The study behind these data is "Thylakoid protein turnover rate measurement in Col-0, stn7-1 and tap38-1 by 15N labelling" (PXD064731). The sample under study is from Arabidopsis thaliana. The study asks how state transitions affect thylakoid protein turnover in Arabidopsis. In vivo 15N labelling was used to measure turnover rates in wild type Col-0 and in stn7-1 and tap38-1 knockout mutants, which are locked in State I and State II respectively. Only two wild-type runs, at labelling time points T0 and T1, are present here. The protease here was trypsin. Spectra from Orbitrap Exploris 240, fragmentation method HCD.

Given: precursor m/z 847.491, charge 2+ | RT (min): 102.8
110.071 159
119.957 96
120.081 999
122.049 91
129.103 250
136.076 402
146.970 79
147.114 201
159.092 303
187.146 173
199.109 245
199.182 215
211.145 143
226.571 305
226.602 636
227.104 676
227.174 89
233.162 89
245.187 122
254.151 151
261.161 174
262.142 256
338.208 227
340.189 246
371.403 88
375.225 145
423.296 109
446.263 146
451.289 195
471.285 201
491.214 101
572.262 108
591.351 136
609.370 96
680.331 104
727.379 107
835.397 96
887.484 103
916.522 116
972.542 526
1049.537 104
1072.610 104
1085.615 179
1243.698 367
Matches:
* (-17.03)-QLLIGTIGDQILALDK, near certain, 99%
Mods: cyclisation to pyroglutamate on the N-terminus
Molecular formula: C77H132N18O24
Explained intensity: 30%
Bond coverage: 8 of 15
Precursor neutral mass: 1692.967 Da
Ion assignments:
147.114 y1
262.142 y2
375.225 y3
446.263 y4
972.542 y9
1085.615 y10
1243.698 y12
338.208 b3
451.289 b4
609.370 b6
129.103 y1-H2O
591.351 b6-H2O
423.296 a4